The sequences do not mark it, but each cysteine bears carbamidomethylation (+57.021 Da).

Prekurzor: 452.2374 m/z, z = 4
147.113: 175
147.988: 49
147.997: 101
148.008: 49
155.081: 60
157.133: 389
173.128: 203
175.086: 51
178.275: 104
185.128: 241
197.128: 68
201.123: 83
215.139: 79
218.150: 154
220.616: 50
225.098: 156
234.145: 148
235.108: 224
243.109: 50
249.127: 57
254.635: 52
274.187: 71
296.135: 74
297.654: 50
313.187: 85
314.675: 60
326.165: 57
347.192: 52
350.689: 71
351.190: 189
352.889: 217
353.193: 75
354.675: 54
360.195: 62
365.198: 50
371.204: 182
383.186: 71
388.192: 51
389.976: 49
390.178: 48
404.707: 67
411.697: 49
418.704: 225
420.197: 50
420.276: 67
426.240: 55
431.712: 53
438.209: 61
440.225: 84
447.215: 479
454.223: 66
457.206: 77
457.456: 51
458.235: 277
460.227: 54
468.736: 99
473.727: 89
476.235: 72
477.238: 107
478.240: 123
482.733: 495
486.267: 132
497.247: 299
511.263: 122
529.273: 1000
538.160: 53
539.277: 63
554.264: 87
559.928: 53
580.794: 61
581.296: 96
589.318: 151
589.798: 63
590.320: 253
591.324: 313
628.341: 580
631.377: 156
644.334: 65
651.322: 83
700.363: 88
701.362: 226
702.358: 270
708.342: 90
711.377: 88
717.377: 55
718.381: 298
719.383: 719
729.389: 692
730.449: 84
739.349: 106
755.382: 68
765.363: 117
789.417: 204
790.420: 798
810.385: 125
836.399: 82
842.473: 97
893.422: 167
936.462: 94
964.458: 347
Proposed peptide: GPARDPGGGAGAITVASHSK
P(correct): 99%
PTMs: none
Molecular formula: C75H124N26O26
Calculated mass: 1804.9180 Da
Error: +1.4 ppm
Intensity explained: 50%
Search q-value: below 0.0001
Observed mass: 1804.920 Da
Stretches of unproven order: G1-P2, A3-D5
Fragment assignments: y1 at 147.11 | y2 at 234.15 | y3 at 371.20 | y4 at 458.24 | y5 at 529.27 | y6 at 628.34 | y6^2 at 314.68 | y7 at 729.39 | y7^2 at 365.20 | y8 at 842.47 | b2 at 155.08 | b5 at 497.25 | b5^2 at 249.13 | b6^2 at 297.65 | b7 at 651.32 | b7^2 at 326.17 | b8 at 708.34 | b8^2 at 354.68 | b9 at 765.36 | b9^2 at 383.19 | b10 at 836.40 | b10^2 at 418.70 | b11 at 893.42 | b11^2 at 447.22 | b12 at 964.46 | b12^2 at 482.73 | b13^2 at 539.28 | b14^2 at 589.80 | y3-18 at 353.19 | y4-18 at 440.23 | y4-18^2 at 220.62 | y5-18 at 511.26 | y7-18 at 711.38 | b11-18^2 at 438.21 | b12-18^2 at 473.73 | b14-18^2 at 580.79 | a12 at 936.46 | int(TV-28) at 173.13 | int(IT-18) at 197.13 | int(TV) at 201.12 | int(IT) at 215.14 | int(SH) at 225.10 | int(GGGA) at 243.11 | int(ASH) at 296.14
Probably co-isolated: LAQLEEAK, 2+, precursor 451.25. Ions: b2 at 185.13 | y2 at 218.15 | b3 at 313.19 | y3 at 347.19 | y4 at 476.24 | y5 at 589.32 | y6 at 717.38

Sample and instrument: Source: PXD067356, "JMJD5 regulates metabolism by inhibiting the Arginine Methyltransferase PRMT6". Species listed for the study: Homo sapiens and Mus musculus. Sample conditions: genotype: JMJD5 wild type. The proteins had been digested by trypsin. Tandem mass spectra were obtained on Orbitrap Fusion Lumos by means of HCD fragmentation.